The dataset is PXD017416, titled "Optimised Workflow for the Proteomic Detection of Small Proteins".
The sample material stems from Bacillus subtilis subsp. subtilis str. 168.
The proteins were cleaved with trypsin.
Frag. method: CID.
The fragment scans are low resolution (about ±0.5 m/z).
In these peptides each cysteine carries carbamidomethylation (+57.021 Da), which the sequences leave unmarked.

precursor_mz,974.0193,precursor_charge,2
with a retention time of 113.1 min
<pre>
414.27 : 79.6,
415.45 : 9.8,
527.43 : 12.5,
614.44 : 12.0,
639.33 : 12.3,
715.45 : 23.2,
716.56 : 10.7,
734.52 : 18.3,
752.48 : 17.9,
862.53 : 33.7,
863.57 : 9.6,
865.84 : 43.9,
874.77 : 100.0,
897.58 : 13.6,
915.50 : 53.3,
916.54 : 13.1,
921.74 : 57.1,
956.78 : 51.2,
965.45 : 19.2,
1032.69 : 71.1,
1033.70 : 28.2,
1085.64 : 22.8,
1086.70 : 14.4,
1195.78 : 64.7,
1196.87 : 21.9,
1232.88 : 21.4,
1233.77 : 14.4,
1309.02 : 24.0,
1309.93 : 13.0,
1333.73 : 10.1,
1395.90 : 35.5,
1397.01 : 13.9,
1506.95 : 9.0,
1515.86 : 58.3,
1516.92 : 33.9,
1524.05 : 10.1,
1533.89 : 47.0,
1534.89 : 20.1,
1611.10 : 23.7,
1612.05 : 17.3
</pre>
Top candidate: AQHSQSLYGLFTSIPGLK
Confidence: firm, 99%
Mods: none
Chemical formula: C89H139N23O26
Bonds covered: 12 of 17
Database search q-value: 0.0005
Interpreted peaks:
<pre>
414.27 : 79.6 "y4",
415.45 : 9.8 "y4 M+1",
527.43 : 12.5 "y5",
614.44 : 12.0 "y6",
639.33 : 12.3 "b6",
715.45 : 23.2 "y7",
716.56 : 10.7 "y7 M+1",
734.52 : 18.3 "b7-H2O",
752.48 : 17.9 "b7",
862.53 : 33.7 "y8",
863.57 : 9.6 "y8 M+1",
865.84 : 43.9 "n/a",
874.77 : 100.0 "y16^2",
897.58 : 13.6 "b8-H2O",
915.50 : 53.3 "b8",
916.54 : 13.1 "b8 M+1",
921.74 : 57.1 "n/a",
956.78 : 51.2 "n/a",
965.45 : 19.2 "prec-H2O^2",
1032.69 : 71.1 "y10",
1033.70 : 28.2 "y10 M+1",
1085.64 : 22.8 "b10",
1086.70 : 14.4 "b10 M+1",
1195.78 : 64.7 "y11",
1196.87 : 21.9 "y11 M+1",
1232.88 : 21.4 "n/a",
1233.77 : 14.4 "n/a",
1309.02 : 24.0 "y12",
1309.93 : 13.0 "y12 M+1",
1333.73 : 10.1 "b12",
1395.90 : 35.5 "y13",
1397.01 : 13.9 "y13 M+1",
1506.95 : 9.0 "y14-NH3",
1515.86 : 58.3 "b14-H2O",
1516.92 : 33.9 "b14-H2O M+1",
1524.05 : 10.1 "y14",
1533.89 : 47.0 "b14",
1534.89 : 20.1 "b14 M+1",
1611.10 : 23.7 "y15",
1612.05 : 17.3 "y15 M+1"
</pre>